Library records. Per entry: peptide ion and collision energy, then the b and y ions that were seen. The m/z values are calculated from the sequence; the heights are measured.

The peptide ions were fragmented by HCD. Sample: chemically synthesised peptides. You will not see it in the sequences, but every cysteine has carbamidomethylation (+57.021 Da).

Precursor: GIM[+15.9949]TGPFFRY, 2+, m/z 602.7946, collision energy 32
mz 171.113 intens 280 [b2]
mz 182.081 intens 65 [y1]
mz 318.148 intens 235 [b3]
mz 338.182 intens 124 [y2]
mz 365.190 intens 106 [y5^2+]
mz 393.700 intens 15 [y6^2+]
mz 419.196 intens 24 [b4]
mz 476.217 intens 31 [b5]
mz 485.251 intens 182 [y3]
mz 517.742 intens 45 [y8^2+]
mz 632.319 intens 100 [y4]
mz 729.372 intens 703 [y5]
mz 786.393 intens 887 [y6]
mz 887.441 intens 999 [y7]
mz 1034.476 intens 250 [y8]

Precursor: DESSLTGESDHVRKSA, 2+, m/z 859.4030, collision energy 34
mz 177.087 intens 24 [y2]
mz 245.077 intens 996 [b2]
mz 305.182 intens 98 [y3]
mz 332.109 intens 283 [b3]
mz 419.141 intens 166 [b4]
mz 450.238 intens 38 [y8^2+]
mz 461.283 intens 358 [y4]
mz 514.760 intens 24 [y9^2+]
mz 532.225 intens 43 [b5]
mz 543.270 intens 135 [y10^2+]
mz 560.352 intens 233 [y5]
mz 593.794 intens 375 [y11^2+]
mz 633.273 intens 100 [b6]
mz 650.336 intens 198 [y12^2+]
mz 690.294 intens 36 [b7]
mz 693.852 intens 205 [y13^2+]
mz 697.410 intens 986 [y6]
mz 737.368 intens 285 [y14^2+]
mz 801.890 intens 159 [y15^2+]
mz 812.437 intens 136 [y7]
mz 814.879 intens 56 [b15^2+]
mz 899.469 intens 483 [y8]
mz 1028.512 intens 216 [y9]
mz 1085.533 intens 998 [y10]
mz 1158.455 intens 58 [b11]
mz 1186.581 intens 999 [y11]
mz 1299.665 intens 157 [y12]
mz 1386.697 intens 92 [y13]
mz 1473.729 intens 37 [y14]

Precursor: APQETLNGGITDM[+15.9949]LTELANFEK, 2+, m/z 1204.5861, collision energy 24
mz 147.113 intens 132 [y1]
mz 169.097 intens 60 [b2]
mz 276.155 intens 242 [y2]
mz 297.156 intens 132 [b3]
mz 423.224 intens 417 [y3]
mz 426.198 intens 537 [b4]
mz 527.246 intens 523 [b5]
mz 537.267 intens 860 [y4]
mz 608.304 intens 891 [y5]
mz 640.330 intens 638 [b6]
mz 721.388 intens 640 [y6]
mz 754.373 intens 718 [b7]
mz 811.394 intens 251 [b8]
mz 850.430 intens 376 [y7]
mz 868.416 intens 114 [b9]
mz 884.925 intens 26 [y16^2+]
mz 941.467 intens 28 [y17^2+]
mz 951.478 intens 409 [y8]
mz 981.500 intens 629 [b10]
mz 991.991 intens 62 [y18^2+]
mz 1056.512 intens 29 [y19^2+]
mz 1064.562 intens 244 [y9]
mz 1082.548 intens 216 [b11]
mz 1120.541 intens 298 [y20^2+]
mz 1169.068 intens 367 [y21^2+]
mz 1197.575 intens 300 [b12]
mz 1211.598 intens 314 [y10]
mz 1326.625 intens 361 [y11]
mz 1344.610 intens 82 [b13]
mz 1427.672 intens 999 [y12]
mz 1457.694 intens 155 [b14]
mz 1540.756 intens 201 [y13]
mz 1558.742 intens 112 [b15]
mz 1597.778 intens 412 [y14]
mz 1654.799 intens 843 [y15]
mz 1687.784 intens 194 [b16]
mz 1768.842 intens 736 [y16]
mz 1800.868 intens 169 [b17]
mz 1871.906 intens 161 [b18]
mz 1881.926 intens 178 [y17]
mz 1982.974 intens 169 [y18]
mz 1985.948 intens 59 [b19]

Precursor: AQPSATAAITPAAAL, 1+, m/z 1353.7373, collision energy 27
mz 200.103 intens 38 [b2]
mz 297.156 intens 19 [b3]
mz 384.188 intens 28 [b4]
mz 442.266 intens 385 [y5]
mz 455.225 intens 34 [b5]
mz 543.314 intens 381 [y6]
mz 556.273 intens 134 [b6]
mz 627.310 intens 286 [b7]
mz 656.398 intens 40 [y7]
mz 698.347 intens 677 [b8]
mz 727.435 intens 75 [y8]
mz 798.472 intens 52 [y9]
mz 811.431 intens 833 [b9]
mz 899.520 intens 22 [y10]
mz 912.479 intens 999 [b10]
mz 1009.531 intens 39 [b11]
mz 1080.568 intens 82 [b12]
mz 1151.605 intens 184 [b13]
mz 1154.642 intens 309 [y13]
mz 1222.643 intens 144 [b14]

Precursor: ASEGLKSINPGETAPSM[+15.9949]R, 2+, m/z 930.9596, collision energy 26
mz 345.140 intens 199 [b4]
mz 458.225 intens 309 [b5]
mz 506.239 intens 437 [y4]
mz 673.352 intens 340 [b7]
mz 678.324 intens 199 [y6]
mz 702.351 intens 210 [y13^2+]
mz 786.436 intens 321 [b8]
mz 787.404 intens 350 [y15^2+]
mz 900.479 intens 635 [b9]
mz 961.441 intens 999 [y9]
mz 1075.484 intens 523 [y10]
mz 1188.568 intens 258 [y11]
mz 1275.600 intens 503 [y12]

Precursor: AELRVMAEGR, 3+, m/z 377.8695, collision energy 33
mz 175.119 intens 146 [y1]
mz 201.087 intens 110 [b2]
mz 232.140 intens 410 [y2]
mz 235.640 intens 24 [b4^2+]
mz 314.171 intens 13 [b3]
mz 361.183 intens 109 [y3]
mz 409.719 intens 101 [y7^2+]
mz 432.220 intens 286 [y4]
mz 466.261 intens 999 [y8^2+]
mz 470.272 intens 152 [b4]
mz 530.782 intens 393 [y9^2+]
mz 563.261 intens 179 [y5]
mz 569.341 intens 68 [b5]
mz 662.329 intens 203 [y6]
mz 700.381 intens 131 [b6]
mz 771.418 intens 8 [b7]

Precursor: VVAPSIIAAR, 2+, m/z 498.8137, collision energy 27
mz 175.119 intens 14 [y1]
mz 199.144 intens 674 [b2]
mz 246.156 intens 15 [y2]
mz 270.181 intens 195 [b3]
mz 272.184 intens 2 [y5^2+]
mz 315.700 intens 9 [y6^2+]
mz 317.193 intens 60 [y3]
mz 364.227 intens 999 [y7^2+]
mz 367.234 intens 5 [b4]
mz 399.745 intens 403 [y8^2+]
mz 430.277 intens 153 [y4]
mz 449.279 intens 2 [y9^2+]
mz 454.266 intens 7 [b5]
mz 543.361 intens 72 [y5]
mz 567.350 intens 3 [b6]
mz 630.393 intens 164 [y6]
mz 727.446 intens 622 [y7]
mz 798.483 intens 546 [y8]
mz 897.552 intens 37 [y9]